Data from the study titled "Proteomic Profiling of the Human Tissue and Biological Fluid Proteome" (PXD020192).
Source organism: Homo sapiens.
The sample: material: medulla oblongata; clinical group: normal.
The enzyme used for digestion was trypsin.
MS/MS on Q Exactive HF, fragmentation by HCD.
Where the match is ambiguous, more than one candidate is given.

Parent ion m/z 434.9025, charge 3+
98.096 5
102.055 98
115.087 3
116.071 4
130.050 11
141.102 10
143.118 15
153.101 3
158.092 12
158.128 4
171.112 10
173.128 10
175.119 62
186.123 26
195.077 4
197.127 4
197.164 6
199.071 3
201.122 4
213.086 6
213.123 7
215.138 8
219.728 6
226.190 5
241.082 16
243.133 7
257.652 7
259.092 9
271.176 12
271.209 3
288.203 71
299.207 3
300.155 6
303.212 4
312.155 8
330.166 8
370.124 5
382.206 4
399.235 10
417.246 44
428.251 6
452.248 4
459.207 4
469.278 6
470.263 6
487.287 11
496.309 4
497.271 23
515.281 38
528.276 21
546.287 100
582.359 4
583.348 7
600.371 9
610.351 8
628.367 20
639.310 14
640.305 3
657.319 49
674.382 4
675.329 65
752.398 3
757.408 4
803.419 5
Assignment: (+57.02)-KIESLEEEIR (confidence 80%); alternatively K(+57.02)IESLEEEIR (confidence 5%)
Source protein: Glial fibrillary acidic protein (GFAP, P14136)
Location: 189-198
Measured neutral mass: 1301.686 Da
Assigned peaks under the best match:
ion	m/z
y1 +R	175.119
y2 +I	288.203
y3 +E	417.246
y4 +E	546.287
y5 +E	675.329
b1 +(+57.02)-K	186.123
b2 +I	299.207
b3 +E	428.251
b4 +S	515.281
b5 +L	628.367
b6 +E	757.408
y1-NH3	158.092
y2-NH3	271.176
y3-H2O	399.235
y4-H2O	528.276
y5-H2O	657.319
b2-H2O(2+)	141.102
b4-H2O	497.271
b5-H2O	610.351
a1	158.128
a4	487.287
a5	600.371
internal SL-CO	173.128
internal SL	201.122
internal IE-CO	215.138
internal EE-H2O	241.082
internal IE	243.133
internal EE	259.092
internal IES-H2O	312.155
internal IES	330.166
internal ESLE	459.207
E immonium	102.055